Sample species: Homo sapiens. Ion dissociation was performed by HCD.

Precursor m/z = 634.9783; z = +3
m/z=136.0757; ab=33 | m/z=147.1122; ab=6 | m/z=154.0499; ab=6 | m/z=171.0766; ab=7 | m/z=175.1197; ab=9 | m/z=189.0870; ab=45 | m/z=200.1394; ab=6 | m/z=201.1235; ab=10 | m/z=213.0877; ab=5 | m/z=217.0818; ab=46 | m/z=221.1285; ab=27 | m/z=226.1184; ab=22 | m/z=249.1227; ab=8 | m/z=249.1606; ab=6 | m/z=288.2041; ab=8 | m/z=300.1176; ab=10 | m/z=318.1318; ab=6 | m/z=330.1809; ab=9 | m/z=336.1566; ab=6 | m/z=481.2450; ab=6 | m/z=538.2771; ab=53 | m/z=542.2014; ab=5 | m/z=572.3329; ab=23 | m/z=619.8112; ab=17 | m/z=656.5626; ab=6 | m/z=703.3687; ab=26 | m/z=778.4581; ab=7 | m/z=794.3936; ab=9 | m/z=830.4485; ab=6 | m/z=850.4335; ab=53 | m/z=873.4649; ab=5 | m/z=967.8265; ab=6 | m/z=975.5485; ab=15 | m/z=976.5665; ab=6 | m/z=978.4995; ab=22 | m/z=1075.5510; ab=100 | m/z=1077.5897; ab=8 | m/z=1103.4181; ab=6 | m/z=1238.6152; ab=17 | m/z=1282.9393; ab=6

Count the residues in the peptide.
Residues: 15.

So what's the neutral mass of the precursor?
It is 1901.913 Da, since (m/z − 1.00728) × 3 gives that value.

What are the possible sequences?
{"SETFSLYPQFMFHLR": 0.99}

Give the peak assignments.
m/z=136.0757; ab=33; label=Y immonium | m/z=147.1122; ab=6; label=unknown | m/z=154.0499; ab=6; label=unknown | m/z=171.0766; ab=7; label=unknown | m/z=175.1197; ab=9; label=y1 | m/z=189.0870; ab=45; label=a2 | m/z=200.1394; ab=6; label=unknown | m/z=201.1235; ab=10; label=internal SL | m/z=213.0877; ab=5; label=unknown | m/z=217.0818; ab=46; label=b2 | m/z=221.1285; ab=27; label=internal TF-CO | m/z=226.1184; ab=22; label=internal PQ | m/z=249.1227; ab=8; label=internal TF | m/z=249.1606; ab=6; label=unknown | m/z=288.2041; ab=8; label=y2 | m/z=300.1176; ab=10; label=b3-H2O | m/z=318.1318; ab=6; label=b3 | m/z=330.1809; ab=9; label=unknown | m/z=336.1566; ab=6; label=internal TFS | m/z=481.2450; ab=6; label=y7-NH3(2+) | m/z=538.2771; ab=53; label=y8(2+) | m/z=542.2014; ab=5; label=unknown | m/z=572.3329; ab=23; label=y4 | m/z=619.8112; ab=17; label=y9(2+) | m/z=656.5626; ab=6; label=unknown | m/z=703.3687; ab=26; label=y5 | m/z=778.4581; ab=7; label=unknown | m/z=794.3936; ab=9; label=unknown | m/z=830.4485; ab=6; label=unknown | m/z=850.4335; ab=53; label=y6 | m/z=873.4649; ab=5; label=unknown | m/z=967.8265; ab=6; label=unknown | m/z=975.5485; ab=15; label=unknown | m/z=976.5665; ab=6; label=unknown | m/z=978.4995; ab=22; label=y7 | m/z=1075.5510; ab=100; label=y8 | m/z=1077.5897; ab=8; label=unknown | m/z=1103.4181; ab=6; label=unknown | m/z=1238.6152; ab=17; label=y9 | m/z=1282.9393; ab=6; label=unknown

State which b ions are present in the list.
b2 and b3.

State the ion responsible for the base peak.
m/z 1075.5510 is assigned as y8, that is, the last 8 residues (PQFMFHLR), charge 1+.

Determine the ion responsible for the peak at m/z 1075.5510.
At m/z 1075.5510 the ion is y8, which denotes the last 8 residues (PQFMFHLR), charge 1+.